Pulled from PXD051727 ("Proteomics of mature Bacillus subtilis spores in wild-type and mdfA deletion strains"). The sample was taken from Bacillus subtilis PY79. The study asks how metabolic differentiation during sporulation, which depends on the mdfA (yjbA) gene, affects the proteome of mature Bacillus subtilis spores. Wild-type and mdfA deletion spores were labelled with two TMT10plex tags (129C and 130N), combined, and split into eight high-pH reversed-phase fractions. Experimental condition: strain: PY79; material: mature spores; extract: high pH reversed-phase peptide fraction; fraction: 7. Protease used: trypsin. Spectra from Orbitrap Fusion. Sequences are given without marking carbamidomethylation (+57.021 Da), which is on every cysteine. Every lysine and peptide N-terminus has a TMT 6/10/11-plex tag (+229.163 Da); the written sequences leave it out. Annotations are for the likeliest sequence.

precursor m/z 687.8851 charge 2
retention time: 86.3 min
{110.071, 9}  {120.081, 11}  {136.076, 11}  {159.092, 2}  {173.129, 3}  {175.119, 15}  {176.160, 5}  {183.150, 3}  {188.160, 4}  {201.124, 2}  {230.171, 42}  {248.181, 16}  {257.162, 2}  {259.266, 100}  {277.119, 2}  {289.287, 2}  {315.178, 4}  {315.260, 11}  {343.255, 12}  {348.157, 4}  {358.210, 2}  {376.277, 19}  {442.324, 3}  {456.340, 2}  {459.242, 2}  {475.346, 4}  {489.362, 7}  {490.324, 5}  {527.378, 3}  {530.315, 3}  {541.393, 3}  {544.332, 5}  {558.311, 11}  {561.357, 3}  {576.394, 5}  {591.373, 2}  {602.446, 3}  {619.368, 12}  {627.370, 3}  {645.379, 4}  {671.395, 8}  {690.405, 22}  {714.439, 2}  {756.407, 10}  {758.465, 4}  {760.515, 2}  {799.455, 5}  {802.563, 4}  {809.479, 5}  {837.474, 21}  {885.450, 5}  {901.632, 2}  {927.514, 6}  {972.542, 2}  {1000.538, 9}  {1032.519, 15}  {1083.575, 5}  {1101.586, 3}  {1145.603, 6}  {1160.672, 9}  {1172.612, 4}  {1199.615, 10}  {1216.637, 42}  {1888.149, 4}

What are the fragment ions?
175.119 y1 +R, 756.407 y6, 885.450 y7 +E, 1032.519 y8 +F, 343.255 b1 +L, 490.324 b2 +F, 619.368 b3 +E, 690.405 b4 +A, 837.474 b5 +F, 1000.538 b6 +Y, 1101.586 b7 +T, 257.162 y2-NH3, 358.210 y3-NH3, 1083.575 b7-H2O, 315.260 a1, 591.373 a3, 809.479 a5, 972.542 a6, 348.157 int FEA, 120.081 imm(F), 136.076 imm(Y), 230.171 intact tag

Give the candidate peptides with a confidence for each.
{"LFEAFYTVR": "99%"}

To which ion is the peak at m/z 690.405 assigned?
The signal at m/z 690.405 corresponds to b4, namely the first 4 residues (LFEA), charge 1+.

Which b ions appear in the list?
b1, b2, b3, b4, b5, b6 and b7.